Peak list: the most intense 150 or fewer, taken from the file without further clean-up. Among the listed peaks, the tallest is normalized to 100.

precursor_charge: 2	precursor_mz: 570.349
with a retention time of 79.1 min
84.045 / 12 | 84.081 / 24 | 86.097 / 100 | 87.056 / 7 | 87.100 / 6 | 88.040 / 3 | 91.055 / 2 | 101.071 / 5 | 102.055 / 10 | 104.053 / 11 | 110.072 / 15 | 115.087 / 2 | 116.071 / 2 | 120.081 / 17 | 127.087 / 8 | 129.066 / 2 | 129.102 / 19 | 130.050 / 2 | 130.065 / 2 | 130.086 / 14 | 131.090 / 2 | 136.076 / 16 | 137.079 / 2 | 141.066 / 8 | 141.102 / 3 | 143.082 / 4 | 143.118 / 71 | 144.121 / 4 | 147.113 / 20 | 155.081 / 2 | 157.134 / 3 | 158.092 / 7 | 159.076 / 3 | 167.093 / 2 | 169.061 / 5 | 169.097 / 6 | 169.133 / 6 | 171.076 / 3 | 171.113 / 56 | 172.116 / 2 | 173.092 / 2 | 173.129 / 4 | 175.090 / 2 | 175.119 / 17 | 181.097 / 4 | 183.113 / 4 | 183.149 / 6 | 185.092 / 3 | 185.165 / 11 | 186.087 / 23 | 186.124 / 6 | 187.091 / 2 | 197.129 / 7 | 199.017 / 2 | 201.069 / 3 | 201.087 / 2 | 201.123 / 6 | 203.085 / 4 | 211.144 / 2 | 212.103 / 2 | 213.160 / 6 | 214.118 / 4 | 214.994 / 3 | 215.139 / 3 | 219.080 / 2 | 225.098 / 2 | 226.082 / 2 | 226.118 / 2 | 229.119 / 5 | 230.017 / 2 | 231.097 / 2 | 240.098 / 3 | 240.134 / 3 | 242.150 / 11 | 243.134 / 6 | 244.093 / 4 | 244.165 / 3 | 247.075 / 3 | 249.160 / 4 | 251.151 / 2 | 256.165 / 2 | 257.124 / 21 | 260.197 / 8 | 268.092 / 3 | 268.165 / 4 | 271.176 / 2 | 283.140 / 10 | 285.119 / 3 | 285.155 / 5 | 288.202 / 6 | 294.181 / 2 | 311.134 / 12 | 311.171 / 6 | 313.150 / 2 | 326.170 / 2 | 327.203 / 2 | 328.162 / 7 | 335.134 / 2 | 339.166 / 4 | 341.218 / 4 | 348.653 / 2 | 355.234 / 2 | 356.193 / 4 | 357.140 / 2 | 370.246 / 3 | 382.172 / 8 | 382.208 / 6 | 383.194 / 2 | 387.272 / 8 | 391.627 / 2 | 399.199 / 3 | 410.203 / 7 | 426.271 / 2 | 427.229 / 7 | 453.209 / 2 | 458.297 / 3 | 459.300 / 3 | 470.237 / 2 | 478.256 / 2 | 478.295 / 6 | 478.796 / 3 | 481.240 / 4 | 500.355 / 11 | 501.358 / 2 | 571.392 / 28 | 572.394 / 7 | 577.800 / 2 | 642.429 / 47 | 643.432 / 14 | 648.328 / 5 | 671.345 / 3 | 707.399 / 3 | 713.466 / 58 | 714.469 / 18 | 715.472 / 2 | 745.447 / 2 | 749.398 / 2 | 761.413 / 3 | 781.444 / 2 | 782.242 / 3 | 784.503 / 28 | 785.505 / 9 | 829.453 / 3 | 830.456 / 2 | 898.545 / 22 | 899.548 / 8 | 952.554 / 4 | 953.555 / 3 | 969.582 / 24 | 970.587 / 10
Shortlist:
#1 AVANAAAALVLR [99%]
Modified residues: none | Molecular formula: C50H90N16O14 | Share of listed intensity explained: 57% | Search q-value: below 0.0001
Annotated peaks:
86.097 Imm-L/I
87.056 Imm-N
87.100 Imm-L/I isotope
115.087 internal-AA-CO
143.082 internal-AA
143.118 a2
144.121 a2 isotope
158.092 y1-NH3
171.113 b2
172.116 b2 isotope
175.119 y1
185.165 internal-LV-CO
186.087 internal-AN
187.091 internal-AN isotope
213.160 internal-LV
214.118 internal-AAA
242.150 b3
256.165 internal-AAL
257.124 internal-ANA
271.176 y2-NH3
285.155 internal-VAN
288.202 y2
327.203 internal-AAAL
328.162 internal-ANAA
339.166 b4-NH3
355.234 internal-AALV
356.193 b4
370.246 y3-NH3
387.272 y3
410.203 b5-NH3
427.229 b5
481.240 b6-NH3
500.355 y4
501.358 y4 isotope
642.429 y6
643.432 y6 isotope
713.466 y7
714.469 y7 isotope
715.472 y7 2nd isotope
784.503 y8
785.505 y8 isotope
898.545 y9
899.548 y9 isotope
952.554 y10-NH3
953.555 y10-NH3 isotope
969.582 y10
970.587 y10 isotope

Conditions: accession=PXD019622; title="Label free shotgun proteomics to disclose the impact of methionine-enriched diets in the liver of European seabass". Sample organism: Dicentrarchus labrax. The sample: material: liver; time: 85 days of feeding. Cleaved with trypsin. Source instrument: Q Exactive.